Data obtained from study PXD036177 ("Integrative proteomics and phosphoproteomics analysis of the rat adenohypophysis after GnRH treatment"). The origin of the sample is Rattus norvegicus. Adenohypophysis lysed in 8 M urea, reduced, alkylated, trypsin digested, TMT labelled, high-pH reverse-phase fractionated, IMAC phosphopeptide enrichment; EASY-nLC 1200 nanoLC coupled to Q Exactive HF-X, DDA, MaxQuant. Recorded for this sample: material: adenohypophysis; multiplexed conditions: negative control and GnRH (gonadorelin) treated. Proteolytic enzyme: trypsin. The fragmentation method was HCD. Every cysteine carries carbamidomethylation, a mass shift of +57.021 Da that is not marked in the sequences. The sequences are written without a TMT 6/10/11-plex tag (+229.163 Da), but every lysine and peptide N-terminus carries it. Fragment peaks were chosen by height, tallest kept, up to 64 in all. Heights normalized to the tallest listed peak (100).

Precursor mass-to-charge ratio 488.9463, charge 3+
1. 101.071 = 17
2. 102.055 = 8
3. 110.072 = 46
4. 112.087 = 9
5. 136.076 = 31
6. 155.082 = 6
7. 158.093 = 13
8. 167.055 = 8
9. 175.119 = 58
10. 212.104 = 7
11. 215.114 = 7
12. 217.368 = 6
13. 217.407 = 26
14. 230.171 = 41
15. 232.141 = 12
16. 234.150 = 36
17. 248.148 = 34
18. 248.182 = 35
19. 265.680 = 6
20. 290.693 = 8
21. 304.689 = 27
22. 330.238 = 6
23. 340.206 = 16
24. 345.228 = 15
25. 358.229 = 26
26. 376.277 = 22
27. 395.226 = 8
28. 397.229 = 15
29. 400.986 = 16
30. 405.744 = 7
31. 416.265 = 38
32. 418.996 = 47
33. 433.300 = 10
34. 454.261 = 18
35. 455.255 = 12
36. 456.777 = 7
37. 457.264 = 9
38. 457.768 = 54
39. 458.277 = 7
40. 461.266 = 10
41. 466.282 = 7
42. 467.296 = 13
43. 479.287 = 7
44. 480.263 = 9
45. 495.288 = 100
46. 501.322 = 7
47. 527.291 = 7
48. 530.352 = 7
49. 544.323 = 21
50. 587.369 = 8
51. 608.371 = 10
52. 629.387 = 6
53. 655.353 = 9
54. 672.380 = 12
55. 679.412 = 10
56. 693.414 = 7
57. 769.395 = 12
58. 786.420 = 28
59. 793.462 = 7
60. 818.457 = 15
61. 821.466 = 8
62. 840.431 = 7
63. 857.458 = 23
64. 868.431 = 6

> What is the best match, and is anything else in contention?
#1 QHLANQQALGR (confident)

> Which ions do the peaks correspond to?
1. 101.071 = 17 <imm. Q>
2. 102.055 = 8 <?>
3. 110.072 = 46 <imm. H>
4. 112.087 = 9 <imm. R-NH3>
5. 136.076 = 31 <?>
6. 155.082 = 6 <?>
7. 158.093 = 13 <y1-NH3>
8. 167.055 = 8 <?>
9. 175.119 = 58 <y1>
10. 212.104 = 7 <?>
11. 215.114 = 7 <y2-NH3>
12. 217.368 = 6 <?>
13. 217.407 = 26 <?>
14. 230.171 = 41 <cleaved tag>
15. 232.141 = 12 <y2>
16. 234.150 = 36 <?>
17. 248.148 = 34 <b2++>
18. 248.182 = 35 <?>
19. 265.680 = 6 <?>
20. 290.693 = 8 <?>
21. 304.689 = 27 <b3++>
22. 330.238 = 6 <a1>
23. 340.206 = 16 <b4++>
24. 345.228 = 15 <y3>
25. 358.229 = 26 <b1>
26. 376.277 = 22 <?>
27. 395.226 = 8 <?>
28. 397.229 = 15 <b5++>
29. 400.986 = 16 <?>
30. 405.744 = 7 <?>
31. 416.265 = 38 <y4>
32. 418.996 = 47 <?>
33. 433.300 = 10 <?>
34. 454.261 = 18 <?>
35. 455.255 = 12 <?>
36. 456.777 = 7 <?>
37. 457.264 = 9 <?>
38. 457.768 = 54 <?>
39. 458.277 = 7 <?>
40. 461.266 = 10 <b6++>
41. 466.282 = 7 <?>
42. 467.296 = 13 <a2>
43. 479.287 = 7 <?>
44. 480.263 = 9 <?>
45. 495.288 = 100 <b2>
46. 501.322 = 7 <?>
47. 527.291 = 7 <y5-NH3>
48. 530.352 = 7 <?>
49. 544.323 = 21 <y5>
50. 587.369 = 8 <?>
51. 608.371 = 10 <b3>
52. 629.387 = 6 <?>
53. 655.353 = 9 <y6-NH3>
54. 672.380 = 12 <y6>
55. 679.412 = 10 <b4>
56. 693.414 = 7 <?>
57. 769.395 = 12 <y7-NH3>
58. 786.420 = 28 <y7>
59. 793.462 = 7 <b5>
60. 818.457 = 15 <?>
61. 821.466 = 8 <?>
62. 840.431 = 7 <y8-NH3>
63. 857.458 = 23 <y8>
64. 868.431 = 6 <?>

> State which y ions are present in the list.
y1, y2, y3, y4, y5, y6, y7 and y8.

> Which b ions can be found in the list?
b1, b2, b3, b4, b5 and b6.

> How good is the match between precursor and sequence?
Theoretical m/z = 488.9459, thus error = +0.7 ppm.